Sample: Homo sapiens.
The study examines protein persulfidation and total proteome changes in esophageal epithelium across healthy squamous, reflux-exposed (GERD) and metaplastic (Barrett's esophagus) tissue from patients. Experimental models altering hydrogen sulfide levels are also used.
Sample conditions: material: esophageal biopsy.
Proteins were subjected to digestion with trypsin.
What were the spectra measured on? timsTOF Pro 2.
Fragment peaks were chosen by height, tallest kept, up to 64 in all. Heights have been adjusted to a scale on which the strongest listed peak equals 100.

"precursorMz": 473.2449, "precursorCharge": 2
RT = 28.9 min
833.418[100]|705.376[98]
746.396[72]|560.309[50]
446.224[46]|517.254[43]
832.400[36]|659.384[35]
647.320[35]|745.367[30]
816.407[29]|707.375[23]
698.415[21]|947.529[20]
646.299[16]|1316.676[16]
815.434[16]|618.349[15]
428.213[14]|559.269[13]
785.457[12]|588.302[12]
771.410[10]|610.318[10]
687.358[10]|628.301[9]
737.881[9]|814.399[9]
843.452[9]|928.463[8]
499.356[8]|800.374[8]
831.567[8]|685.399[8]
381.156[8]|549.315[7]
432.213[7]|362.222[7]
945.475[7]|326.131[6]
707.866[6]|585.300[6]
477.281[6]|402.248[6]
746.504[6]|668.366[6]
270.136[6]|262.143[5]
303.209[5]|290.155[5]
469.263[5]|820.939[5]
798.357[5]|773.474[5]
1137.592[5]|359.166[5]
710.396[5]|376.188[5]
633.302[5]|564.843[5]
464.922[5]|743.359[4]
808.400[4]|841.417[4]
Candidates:
1. LSVEAPDSK (very strong, 99%)
Modifications: none
Calculated mass: 944.4815 Da
Precursor error: -6.6 ppm
Explained intensity: 20%
Protein: V-set and immunoglobulin domain-containing protein 10-like (VSIG10L, Q86VR7)
Species: Homo sapiens
Annotated peaks:
833.418[100] [?]|705.376[98] [?]
746.396[72] [?]|560.309[50] [?]
446.224[46] [y4+]|517.254[43] [y5+]
832.400[36] [y8+]|659.384[35] [?]
647.320[35] [?]|745.367[30] [y7+]
816.407[29] [?]|707.375[23] [?]
698.415[21] [?]|947.529[20] [?]
646.299[16] [y6+]|1316.676[16] [?]
815.434[16] [?]|618.349[15] [?]
428.213[14] [y4-H2O+]|559.269[13] [?]
785.457[12] [?]|588.302[12] [?]
771.410[10] [?]|610.318[10] [?]
687.358[10] [?]|628.301[9] [?]
737.881[9] [?]|814.399[9] [y8-H2O+]
843.452[9] [?]|928.463[8] [?]
499.356[8] [?]|800.374[8] [?]
831.567[8] [?]|685.399[8] [?]
381.156[8] [?]|549.315[7] [?]
432.213[7] [?]|362.222[7] [?]
945.475[7] [precursor+]|326.131[6] [?]
707.866[6] [?]|585.300[6] [?]
477.281[6] [?]|402.248[6] [?]
746.504[6] [?]|668.366[6] [?]
270.136[6] [?]|262.143[5] [?]
303.209[5] [?]|290.155[5] [?]
469.263[5] [?]|820.939[5] [?]
798.357[5] [?]|773.474[5] [?]
1137.592[5] [?]|359.166[5] [?]
710.396[5] [?]|376.188[5] [?]
633.302[5] [?]|564.843[5] [?]
464.922[5] [?]|743.359[4] [?]
808.400[4] [?]|841.417[4] [?]